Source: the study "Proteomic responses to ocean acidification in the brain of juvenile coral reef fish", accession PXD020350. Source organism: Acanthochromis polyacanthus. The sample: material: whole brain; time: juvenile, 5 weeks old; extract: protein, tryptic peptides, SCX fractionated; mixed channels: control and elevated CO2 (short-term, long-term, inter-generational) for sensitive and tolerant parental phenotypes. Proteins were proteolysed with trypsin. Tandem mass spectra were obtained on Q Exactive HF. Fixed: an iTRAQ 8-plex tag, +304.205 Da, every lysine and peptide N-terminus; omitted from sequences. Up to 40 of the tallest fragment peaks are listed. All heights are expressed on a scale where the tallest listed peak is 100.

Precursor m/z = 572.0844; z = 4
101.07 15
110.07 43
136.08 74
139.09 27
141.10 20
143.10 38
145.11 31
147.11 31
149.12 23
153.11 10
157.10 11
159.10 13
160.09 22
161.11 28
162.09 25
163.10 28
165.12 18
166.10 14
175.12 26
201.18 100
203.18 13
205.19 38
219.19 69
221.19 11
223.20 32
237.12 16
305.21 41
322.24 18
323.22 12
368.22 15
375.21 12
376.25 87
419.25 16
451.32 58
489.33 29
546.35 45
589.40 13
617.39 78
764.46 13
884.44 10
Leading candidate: AIGAFTYDSTAKK - almost certain, 99%
Calculated mass: 2284.3195 Da
Error: -4.8 ppm
Explained intensity: 36%
Cleavages seen: 6 of 12
Precursor neutral mass: 2284.308 Da
Order not fixed by the main ion series: T6-K12
Annotation: immonium Y at 136.08, cleaved tag at 305.21, b1 at 376.25, y1 at 451.32, b2 at 489.33, b3 at 546.35, a4 at 589.40, b4 at 617.39, b5 at 764.46